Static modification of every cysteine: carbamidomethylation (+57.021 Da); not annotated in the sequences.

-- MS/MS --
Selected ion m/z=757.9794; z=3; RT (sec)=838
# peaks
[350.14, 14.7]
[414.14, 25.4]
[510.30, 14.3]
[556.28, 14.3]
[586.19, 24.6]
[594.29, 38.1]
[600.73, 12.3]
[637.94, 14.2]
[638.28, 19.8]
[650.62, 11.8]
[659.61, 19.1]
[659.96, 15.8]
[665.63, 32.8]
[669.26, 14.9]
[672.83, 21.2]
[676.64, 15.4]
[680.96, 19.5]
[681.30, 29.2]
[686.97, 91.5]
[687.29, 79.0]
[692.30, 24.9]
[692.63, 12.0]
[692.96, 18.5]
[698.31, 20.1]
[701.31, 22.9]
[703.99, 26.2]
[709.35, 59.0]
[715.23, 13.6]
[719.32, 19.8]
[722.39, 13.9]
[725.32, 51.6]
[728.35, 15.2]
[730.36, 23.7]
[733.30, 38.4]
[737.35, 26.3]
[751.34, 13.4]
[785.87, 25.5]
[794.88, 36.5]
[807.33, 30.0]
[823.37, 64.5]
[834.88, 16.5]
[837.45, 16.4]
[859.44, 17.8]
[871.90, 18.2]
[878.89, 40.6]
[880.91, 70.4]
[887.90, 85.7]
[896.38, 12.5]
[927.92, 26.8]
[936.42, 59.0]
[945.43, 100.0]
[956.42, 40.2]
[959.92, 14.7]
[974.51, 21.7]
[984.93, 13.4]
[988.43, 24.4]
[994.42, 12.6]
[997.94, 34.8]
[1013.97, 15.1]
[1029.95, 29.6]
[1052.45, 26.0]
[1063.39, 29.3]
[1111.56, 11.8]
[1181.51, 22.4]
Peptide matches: {"M[Oxidation]HEGDEGPGHHHKPGLGEGT[Phospho]P": "near certain, 99%"}
Calculated monoisotopic mass: 2270.9164 Da
Share of listed intensity explained: 38%
Bonds covered: 10 of 20
Protein: Protein S100-A9 (S100A9, P06702)
Position in protein: 94-114
Protein's organism: Homo sapiens
Observed mass: 2270.916 Da
Order taken from the database: M1-H2, G4-D5, G7-H10, P14-E18, T20-P21
Matched peaks: [(414.14, "b3"), (556.28, "y11-H3PO4^2"), (586.19, "b5"), (600.73, "b11^2"), (669.26, "b12^2"), (709.35, "y8-H3PO4"), (715.23, "b6"), (725.32, "precursor-H3PO4^3"), (730.36, "y15-H3PO4^2"), (733.30, "b13^2"), (794.88, "y16-H3PO4^2"), (807.33, "y8"), (834.88, "y16-H2O^2"), (837.45, "y9-H3PO4"), (880.91, "y18-H3PO4^2"), (945.43, "y19-H3PO4^2"), (959.92, "b18^2"), (974.51, "y10-H3PO4"), (988.43, "b19^2"), (994.42, "y19^2"), (1013.97, "y20-H3PO4^2"), (1029.95, "b20-H3PO4^2"), (1063.39, "b10"), (1111.56, "y11-H3PO4")]

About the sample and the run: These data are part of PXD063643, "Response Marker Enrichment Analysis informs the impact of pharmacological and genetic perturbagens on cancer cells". The material is from Homo sapiens. Conditions of this sample: strain: P31/FUJ; material: acute myeloid leukaemia cell line cells; health: acute myeloid leukaemia; treatment: cytarabine; dose: 2 µM; time: 2 h; extract: phosphopeptide enrichment (TiO2). Proteins were cut into peptides with trypsin. The instrument in this experiment was Q Exactive.